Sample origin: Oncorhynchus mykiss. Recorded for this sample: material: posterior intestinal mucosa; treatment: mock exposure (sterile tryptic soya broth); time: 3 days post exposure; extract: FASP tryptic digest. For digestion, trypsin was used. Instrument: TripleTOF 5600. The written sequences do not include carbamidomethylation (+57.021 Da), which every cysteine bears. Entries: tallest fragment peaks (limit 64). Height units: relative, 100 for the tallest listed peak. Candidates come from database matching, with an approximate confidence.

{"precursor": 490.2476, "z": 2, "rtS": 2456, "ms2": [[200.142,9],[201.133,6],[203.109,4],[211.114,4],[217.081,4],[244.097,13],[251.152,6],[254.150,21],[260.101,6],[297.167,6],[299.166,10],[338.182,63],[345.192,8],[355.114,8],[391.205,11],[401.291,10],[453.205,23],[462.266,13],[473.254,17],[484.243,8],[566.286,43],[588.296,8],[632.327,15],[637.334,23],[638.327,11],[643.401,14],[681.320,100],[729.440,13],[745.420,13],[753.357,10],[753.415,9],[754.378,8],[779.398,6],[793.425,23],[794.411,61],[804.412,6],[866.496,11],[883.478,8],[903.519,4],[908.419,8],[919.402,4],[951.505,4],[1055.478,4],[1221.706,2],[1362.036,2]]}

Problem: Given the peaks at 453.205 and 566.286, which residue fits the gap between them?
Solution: Gap: 113.081 | Match: leucine or isoleucine (L/I) | Residue mass: 113.084

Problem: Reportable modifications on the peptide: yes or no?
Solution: No.

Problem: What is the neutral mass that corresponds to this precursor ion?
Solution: M = (m/z − 1.00728) × 2 = 978.481 Da.

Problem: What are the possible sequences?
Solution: ANIDLDYR - 99%

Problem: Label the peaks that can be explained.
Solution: 299.166 = b3; 338.182 = y2; 453.205 = y3; 566.286 = y4; 681.320 = y5; 794.411 = y6

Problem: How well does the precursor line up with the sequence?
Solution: Calculated m/z 490.2458 implies an error of +3.7 ppm.

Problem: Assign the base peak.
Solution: m/z 681.320 is labelled y5, which refers to the last 5 residues (DLDYR), charge 1+.